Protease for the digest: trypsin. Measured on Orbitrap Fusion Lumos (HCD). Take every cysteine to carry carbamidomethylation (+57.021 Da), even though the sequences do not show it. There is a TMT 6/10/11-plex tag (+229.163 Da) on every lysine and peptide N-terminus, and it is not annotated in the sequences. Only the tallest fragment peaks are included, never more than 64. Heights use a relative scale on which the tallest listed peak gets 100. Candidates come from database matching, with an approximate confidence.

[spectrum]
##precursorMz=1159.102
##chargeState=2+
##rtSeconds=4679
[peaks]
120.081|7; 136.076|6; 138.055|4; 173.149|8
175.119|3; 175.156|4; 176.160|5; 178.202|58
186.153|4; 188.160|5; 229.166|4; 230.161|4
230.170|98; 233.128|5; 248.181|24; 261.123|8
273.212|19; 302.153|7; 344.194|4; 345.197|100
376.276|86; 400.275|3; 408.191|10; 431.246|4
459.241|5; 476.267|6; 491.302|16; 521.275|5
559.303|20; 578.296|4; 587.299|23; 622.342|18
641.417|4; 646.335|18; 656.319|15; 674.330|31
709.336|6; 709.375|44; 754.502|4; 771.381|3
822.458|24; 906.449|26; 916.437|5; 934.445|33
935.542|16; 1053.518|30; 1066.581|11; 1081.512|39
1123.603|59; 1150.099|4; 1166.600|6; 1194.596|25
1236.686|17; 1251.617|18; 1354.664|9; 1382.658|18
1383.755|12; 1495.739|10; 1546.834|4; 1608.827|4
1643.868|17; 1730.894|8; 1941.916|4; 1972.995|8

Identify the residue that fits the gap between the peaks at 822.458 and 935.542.
The spacing comes out at 113.084. That corresponds to leucine or isoleucine (L/I), residue mass 113.084.

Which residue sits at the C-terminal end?
Lysine, i.e. K.

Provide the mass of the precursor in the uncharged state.
Take the m/z, subtract 1.00728, multiply what remains by 2, and you get 2316.189 Da.

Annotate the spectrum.
F immonium 120.08, Y immonium 136.08, cleaved tag 230.17, internal PY-CO 233.13, internal PY 261.12, internal IGM 302.15, b1 345.20, y1 376.28, internal PYF 408.19, a3 431.25, b3 459.24, y2 491.30, internal PYFI 521.28, a4 559.30, internal PYFIG 578.30, b4 587.30, y3 622.34, a5 646.34, b5-H2O 656.32, b5 674.33, internal PYFIGM 709.34, y4 709.38, b6 771.38, y5 822.46, a7 906.45, b7-H2O 916.44, b7 934.45, y6 935.54, a8 1053.52, y7 1066.58, b8 1081.51, y8 1123.60, prec-H2O^2 1150.10, a9 1166.60, b9 1194.60, y9 1236.69, b10 1251.62, a11 1354.66, b11 1382.66, y10 1383.76, b12 1495.74, b13 1608.83, y12 1643.87, y13 1730.89, b16 1941.92, y16 1973.00

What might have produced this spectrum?
N(deam)GGQSPYFIGMLISMDK
Match confidence: firm, 99%
Competing matches: n/a